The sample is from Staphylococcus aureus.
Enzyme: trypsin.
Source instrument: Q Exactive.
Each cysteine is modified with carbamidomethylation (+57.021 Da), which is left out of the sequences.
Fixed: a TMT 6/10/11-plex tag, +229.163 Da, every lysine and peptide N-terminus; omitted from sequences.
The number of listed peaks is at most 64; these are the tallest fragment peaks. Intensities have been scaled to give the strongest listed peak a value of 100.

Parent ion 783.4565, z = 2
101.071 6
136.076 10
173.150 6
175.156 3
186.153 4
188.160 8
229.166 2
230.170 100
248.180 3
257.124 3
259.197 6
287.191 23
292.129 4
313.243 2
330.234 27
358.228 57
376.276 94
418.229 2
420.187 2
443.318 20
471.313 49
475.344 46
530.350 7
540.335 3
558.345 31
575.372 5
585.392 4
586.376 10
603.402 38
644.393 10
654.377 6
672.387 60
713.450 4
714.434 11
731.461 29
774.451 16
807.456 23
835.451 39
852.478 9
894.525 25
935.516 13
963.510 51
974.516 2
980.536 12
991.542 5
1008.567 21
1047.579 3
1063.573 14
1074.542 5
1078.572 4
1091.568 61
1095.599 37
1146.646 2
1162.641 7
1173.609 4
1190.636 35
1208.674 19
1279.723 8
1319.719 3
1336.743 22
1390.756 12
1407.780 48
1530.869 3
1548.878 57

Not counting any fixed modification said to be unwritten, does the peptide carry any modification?
None to report.

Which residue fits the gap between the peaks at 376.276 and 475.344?
For a gap of 99.068, the match is valine (V), with residue mass 99.068.

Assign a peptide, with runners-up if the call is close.
GALSNYQQVK 0.99

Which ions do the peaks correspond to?
imm Q: 101.071
imm Y: 136.076
whole tag: 230.170
internal QQ: 257.124
a1+: 259.197
b1+: 287.191
internal YQ: 292.129
a2+: 330.234
b2+: 358.228
y1+: 376.276
internal YQQ: 420.187
a3+: 443.318
b3+: 471.313
y2+: 475.344
a4+: 530.350
b4-H2O+: 540.335
b4+: 558.345
y3-H2O+: 585.392
y3-NH3+: 586.376
y3+: 603.402
a5+: 644.393
b5-H2O+: 654.377
b5+: 672.387
y4-H2O+: 713.450
y4-NH3+: 714.434
y4+: 731.461
parent-H2O++: 774.451
a6+: 807.456
b6+: 835.451
y5+: 894.525
a7+: 935.516
b7+: 963.510
y6-NH3+: 991.542
y6+: 1008.567
a8+: 1063.573
b8-NH3+: 1074.542
y7-NH3+: 1078.572
b8+: 1091.568
y7+: 1095.599
a9+: 1162.641
b9-NH3+: 1173.609
b9+: 1190.636
y8+: 1208.674
y9+: 1279.723

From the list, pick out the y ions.
y1, y2, y3, y4, y5, y6, y7, y8 and y9.